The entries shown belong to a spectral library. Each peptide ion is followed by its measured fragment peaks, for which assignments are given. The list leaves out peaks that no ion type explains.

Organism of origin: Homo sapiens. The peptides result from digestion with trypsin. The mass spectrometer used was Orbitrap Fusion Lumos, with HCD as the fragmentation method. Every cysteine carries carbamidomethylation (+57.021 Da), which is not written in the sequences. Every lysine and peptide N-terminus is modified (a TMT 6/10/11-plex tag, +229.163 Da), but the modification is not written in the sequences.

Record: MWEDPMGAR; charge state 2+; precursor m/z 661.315
(158.092, 466) y1-NH3, (159.091, 144) immonium W, (175.118, 1334) y1, (201.105, 192) int PM-CO, (229.099, 171) int PM, (229.130, 121) y2-NH3, (230.170, 2656) whole tag, (246.157, 132) y2
(286.121, 329) int PMG, (286.151, 420) y3-NH3, (303.178, 152) y3, (333.216, 756) a1, (357.158, 325) int PMGA, (361.211, 1492) b1, (417.193, 219) y4-NH3, (514.244, 722) y5-NH3
(519.296, 194) a2, (531.271, 10000) y5, (547.292, 520) b2, (646.292, 170) y6, (648.337, 250) a3, (676.332, 738) b3, (773.340, 142) b4-H2O, (775.343, 135) y7
(791.359, 5732) b4, (888.411, 203) b5, (961.419, 479) y8, (1019.449, 178) b6, (1076.474, 304) b7
Confidence: almost certain

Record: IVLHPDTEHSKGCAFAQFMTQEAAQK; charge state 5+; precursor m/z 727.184
(110.071, 1310) immonium H, (120.080, 3664) immonium F, (230.113, 1574) int TQ, (230.170, 3873) whole tag, (258.108, 1092) int QE, (376.276, 7897) y1, (442.325, 1000) b2, (487.306, 1723) y2-NH3
(504.334, 6346) y2, (555.407, 3123) b3, (575.372, 6777) y3, (636.350, 1251) b9++, (645.014, 1139) b13+++, (646.408, 4486) y4, (668.699, 1342) b14+++, (669.031, 2353) b14+++ 13C
(692.466, 3586) b4, (717.719, 4257) b15+++, (741.400, 5116) b16+++, (784.083, 10000) b17+++, (833.108, 3521) b18+++, (876.789, 904) b19+++
Confidence: almost certain

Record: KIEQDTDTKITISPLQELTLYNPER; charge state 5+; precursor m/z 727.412
(136.075, 1918) immonium Y, (175.118, 2001) y1, (187.144, 1089) int IT-CO, (215.139, 967) int IT, (227.103, 784) int PE, (230.169, 2092) whole tag, (258.108, 844) int EQ, (339.203, 1254) int PLQ
(384.187, 1404) y3-NH3, (401.214, 1600) y3, (498.229, 983) y4-NH3, (515.258, 2698) y4, (536.824, 1818) b5++, (583.012, 2556) b9+++, (620.706, 3044) b10+++, (644.862, 1532) b7++
(654.389, 4456) b11+++, (678.320, 6987) y5, (692.084, 3613) b12+++, (721.095, 6543) b13+++, (721.428, 10000) b13+++ 13C, (791.143, 2334) b15+++, (833.822, 1722) b16+++, (874.008, 770) b9++
(874.516, 1125) b9++ 13C, (876.836, 872) b17+++, (892.453, 5718) y7, (930.554, 909) b10++, (981.079, 797) b11++, (981.572, 1195) b11++ 13C, (1005.538, 1692) y8, (1037.625, 1503) b12++
(1072.128, 1329) b13-H2O++, (1081.141, 2117) b13++, (1134.576, 1340) y9, (1186.206, 1079) b15++
Confidence: almost certain

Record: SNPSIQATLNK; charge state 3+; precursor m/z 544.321
(230.170, 3579) whole tag, (376.276, 2502) y1, (431.246, 2327) b2, (490.319, 4757) y2, (587.339, 661) a4, (597.321, 2546) b4-H2O, (603.403, 1925) y3, (615.331, 4117) b4
(700.416, 868) a5, (704.451, 1532) y4, (728.414, 2675) b5, (775.491, 10000) y5, (903.552, 579) y6
Confidence: almost certain

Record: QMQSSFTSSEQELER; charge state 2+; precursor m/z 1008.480
(120.080, 462) immonium F, (175.118, 5343) y1, (230.169, 6158) whole tag, (258.108, 924) int EQ, (287.135, 1324) y2-NH3, (304.161, 666) y2, (330.233, 4650) a1, (358.228, 10000) b1
(400.219, 1056) y3-NH3, (417.245, 2770) y3, (461.276, 1250) a2, (489.269, 5179) b2, (546.291, 709) y4, (589.338, 975) a3, (617.325, 4737) b3, (657.313, 681) y5-NH3
(674.344, 3222) y5, (676.362, 728) a4, (704.360, 2429) b4, (773.380, 1206) b5-H2O, (791.392, 2705) b5, (890.421, 1303) y7, (910.460, 1623) a6, (920.439, 860) b6-H2O
(938.456, 3079) b6, (977.449, 2698) y8, (999.471, 6250) prec-H2O++, (1039.501, 2739) b7, (1078.496, 2394) y9, (1126.531, 1378) b8, (1195.561, 977) b9-H2O, (1213.571, 1512) b9
(1225.564, 2081) y10, (1312.594, 2317) y11, (1342.609, 2021) b10, (1399.622, 3764) y12, (1470.685, 982) b11, (1527.682, 2358) y13, (1599.707, 909) b12, (1658.715, 2623) y14
Confidence: almost certain